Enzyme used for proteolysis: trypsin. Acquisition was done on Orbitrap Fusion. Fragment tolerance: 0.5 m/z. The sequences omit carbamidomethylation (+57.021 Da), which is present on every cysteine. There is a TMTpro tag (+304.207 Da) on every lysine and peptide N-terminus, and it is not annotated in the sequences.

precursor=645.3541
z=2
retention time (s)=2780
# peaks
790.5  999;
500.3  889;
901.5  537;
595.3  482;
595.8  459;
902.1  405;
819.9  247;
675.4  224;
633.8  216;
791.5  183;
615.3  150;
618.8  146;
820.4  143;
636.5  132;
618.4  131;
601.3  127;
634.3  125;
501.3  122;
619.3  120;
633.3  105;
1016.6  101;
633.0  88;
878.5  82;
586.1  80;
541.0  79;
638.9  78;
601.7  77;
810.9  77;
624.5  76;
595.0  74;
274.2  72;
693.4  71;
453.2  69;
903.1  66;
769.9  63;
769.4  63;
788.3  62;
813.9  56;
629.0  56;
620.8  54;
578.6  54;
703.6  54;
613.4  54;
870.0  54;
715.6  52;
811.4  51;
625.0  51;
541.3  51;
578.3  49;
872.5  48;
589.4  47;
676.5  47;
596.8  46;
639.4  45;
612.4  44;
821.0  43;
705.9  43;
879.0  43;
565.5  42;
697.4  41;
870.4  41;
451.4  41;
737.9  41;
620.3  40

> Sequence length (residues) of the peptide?
Length: 9 residues.

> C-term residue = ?
Arginine, written R.

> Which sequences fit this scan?
LAADDPEVR
Conf.: 0.90

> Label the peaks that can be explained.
{"790.5": "b5", "500.3": "y4", "675.4": "b4", "791.5": "b5+i", "615.3": "y5", "636.5": "p-H2O^2", "501.3": "y4+i", "1016.6": "b7", "274.2": "y2", "872.5": "y8", "676.5": "b4+i"}

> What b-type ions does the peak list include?
b4, b5 and b7.

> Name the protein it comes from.
Ephrin-A1 (EFNA1, A0A5F8AJF3), residues 166 to 174 (shared; other genes: 1).

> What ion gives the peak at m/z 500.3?
m/z 500.3 represents y4, namely the last 4 residues (PEVR), charge 1+.

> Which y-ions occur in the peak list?
y2, y4, y5 and y8.